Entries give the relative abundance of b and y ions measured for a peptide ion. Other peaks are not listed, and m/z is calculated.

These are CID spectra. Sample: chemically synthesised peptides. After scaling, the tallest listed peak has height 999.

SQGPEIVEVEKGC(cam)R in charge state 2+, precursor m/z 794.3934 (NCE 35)
273.119; 7 <b3+> | 335.150; 17 <y2+> | 370.172; 4 <b4+> | 392.171; 109 <y3+> | 439.213; 9 <y7++> | 488.748; 7 <y8++>
499.215; 15 <b5+> | 520.266; 166 <y4+> | 545.290; 30 <y9++> | 609.811; 17 <y10++> | 612.299; 44 <b6+> | 649.309; 191 <y5+>
658.337; 300 <y11++> | 686.848; 999 <y12++> | 707.338; 6 <b13++> | 711.367; 38 <b7+> | 748.377; 196 <y6+> | 750.877; 26 <y13++>
840.410; 33 <b8+> | 877.420; 346 <y7+> | 939.478; 32 <b9+> | 976.488; 518 <y8+> | 1068.521; 41 <b10+> | 1089.572; 116 <y9+>
1196.616; 20 <b11+> | 1218.615; 18 <y10+> | 1253.637; 9 <b12+> | 1315.667; 43 <y11+> | 1372.689; 109 <y12+> | 1413.668; 19 <b13+>
1500.748; 1 <y13+>

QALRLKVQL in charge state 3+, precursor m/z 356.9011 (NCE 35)
132.102; 310 <y1+> | 200.103; 65 <b2+> | 235.148; 19 <b4++> | 244.166; 173 <y4++> | 260.160; 54 <y2+> | 291.690; 126 <b5++>
300.708; 113 <y5++> | 313.187; 826 <b3+> | 359.229; 7 <y3+> | 378.758; 64 <y6++> | 405.271; 126 <b7++> | 435.300; 215 <y7++>
469.288; 999 <b4+> | 469.301; 999 <b8++> | 470.819; 431 <y8++> | 487.324; 344 <y4+> | 582.372; 196 <b5+> | 600.408; 59 <y5+>
710.467; 2 <b6+> | 940.630; 1 <y8+>

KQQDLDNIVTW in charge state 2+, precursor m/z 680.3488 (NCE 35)
205.097; 82 <y1+> | 257.161; 6 <b2+> | 306.145; 557 <y2+> | 307.169; 48 <b5++> | 385.219; 13 <b3+> | 405.213; 89 <y3+>
421.704; 2 <b7++> | 478.246; 36 <b8++> | 500.246; 22 <b4+> | 518.297; 23 <y4+> | 527.780; 80 <b9++> | 578.304; 353 <b10++>
613.330; 89 <b5+> | 632.340; 32 <y5+> | 728.357; 69 <b6+> | 747.367; 32 <y6+> | 842.400; 35 <b7+> | 860.451; 11 <y7+>
955.484; 250 <b8+> | 975.478; 12 <y8+> | 1054.553; 999 <b9+> | 1103.537; 9 <y9+> | 1155.600; 277 <b10+> | 1231.595; 1 <y10+>

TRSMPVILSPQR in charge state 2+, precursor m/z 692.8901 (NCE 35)
258.156; 136 <b2+> | 303.178; 45 <y2+> | 336.679; 12 <b6++> | 345.188; 89 <b3+> | 357.219; 31 <y6++> | 393.221; 47 <b7++>
400.230; 166 <y3+> | 455.279; 64 <y8++> | 476.229; 133 <b4+> | 487.262; 305 <y4+> | 493.279; 76 <b9++> | 520.800; 76 <y9++>
564.316; 136 <y10++> | 573.281; 64 <b5+> | 600.346; 359 <y5+> | 605.834; 76 <b11++> | 642.366; 224 <y11++> | 672.350; 902 <b6+>
713.430; 223 <y6+> | 785.434; 226 <b7+> | 812.499; 63 <y7+> | 898.518; 703 <b8+> | 909.552; 999 <y8+> | 985.550; 436 <b9+>
1040.592; 271 <y9+> | 1082.603; 40 <b10+> | 1127.624; 660 <y10+> | 1210.661; 285 <b11+>

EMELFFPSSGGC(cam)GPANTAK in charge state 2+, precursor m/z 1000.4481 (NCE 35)
319.198; 4 <y3+> | 390.133; 18 <b3+> | 433.241; 11 <y4+> | 466.716; 1 <y10++> | 503.217; 17 <b4+> | 504.278; 5 <y5+>
510.232; 2 <y11++> | 601.330; 17 <y6+> | 602.275; 38 <y13++> | 650.285; 73 <b5+> | 658.352; 38 <y7+> | 675.809; 57 <y14++>
797.354; 203 <b6+> | 818.383; 18 <y8+> | 875.404; 29 <y9+> | 894.407; 9 <b7+> | 932.425; 80 <y10+> | 935.927; 3 <y18++>
981.439; 10 <b8+> | 1019.457; 45 <y11+> | 1068.471; 24 <b9+> | 1106.490; 34 <y12+> | 1125.492; 10 <b10+> | 1182.514; 9 <b11+>
1203.542; 999 <y13+> | 1342.544; 22 <b12+> | 1350.611; 337 <y14+> | 1399.566; 10 <b13+> | 1496.618; 1 <b14+> | 1497.679; 72 <y15+>
1567.656; 12 <b15+> | 1610.763; 9 <y16+> | 1681.698; 11 <b16+> | 1739.806; 2 <y17+> | 1782.746; 9 <b17+> | 1853.783; 14 <b18+>
1870.846; 1 <y18+>

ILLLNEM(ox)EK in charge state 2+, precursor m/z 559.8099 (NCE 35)
227.175; 321 <b2+> | 276.155; 12 <y2+> | 340.259; 223 <b3+> | 390.184; 4 <y6++> | 423.191; 50 <y3+> | 446.726; 239 <y7++>
453.344; 94 <b4+> | 503.268; 125 <y8++> | 552.233; 66 <y4+> | 567.386; 13 <b5+> | 666.276; 431 <y5+> | 696.429; 14 <b6+>
779.360; 447 <y6+> | 843.464; 9 <b7+> | 892.444; 999 <y7+> | 972.507; 22 <b8+> | 1005.529; 41 <y8+>

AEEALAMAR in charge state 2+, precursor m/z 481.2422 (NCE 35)
175.119; 101 <y1+> | 201.087; 413 <b2+> | 246.156; 290 <y2+> | 281.163; 10 <y5++> | 330.130; 207 <b3+> | 377.197; 532 <y3+>
381.202; 175 <y7++> | 401.167; 305 <b4+> | 445.724; 67 <y8++> | 448.234; 999 <y4+> | 514.251; 652 <b5+> | 561.318; 467 <y5+>
585.288; 425 <b6+> | 632.355; 406 <y6+> | 716.328; 192 <b7+> | 761.397; 817 <y7+> | 787.365; 83 <b8+> | 890.440; 2 <y8+>